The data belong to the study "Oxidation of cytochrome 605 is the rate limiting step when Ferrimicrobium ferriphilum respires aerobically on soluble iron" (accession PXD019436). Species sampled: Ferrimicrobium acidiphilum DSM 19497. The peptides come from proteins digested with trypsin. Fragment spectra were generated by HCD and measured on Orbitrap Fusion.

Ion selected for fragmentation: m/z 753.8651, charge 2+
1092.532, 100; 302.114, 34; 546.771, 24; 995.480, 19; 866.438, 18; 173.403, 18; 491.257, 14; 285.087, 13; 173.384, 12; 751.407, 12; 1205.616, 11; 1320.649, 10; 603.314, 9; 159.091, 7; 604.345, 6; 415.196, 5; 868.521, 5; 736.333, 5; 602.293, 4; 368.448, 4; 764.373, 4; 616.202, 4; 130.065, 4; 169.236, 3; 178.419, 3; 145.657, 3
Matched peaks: imm(W) (159.091), b2 (302.114), b3 (415.196), y4 (491.257), y9++ (546.771), y10++ (603.314), y5 (604.345), y6 (751.407), y7 (866.438), y8 (995.480), y9 (1092.532), y10 (1205.616), y11 (1320.649)
Peptide call: WDLPEDFISTQR
Posterior probability: 0.99
Runners-up: none in contention
Mods: none
Calculated monoisotopic mass: 1505.7151 Da
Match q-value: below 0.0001
From protein: p-aminobenzoate N-oxygenase AurF (FEAC_14740, A0A0D8FUP8)
Measured neutral mass: 1505.716 Da
Specificity: one end was not made by the enzyme
Order taken from the database: S9-R12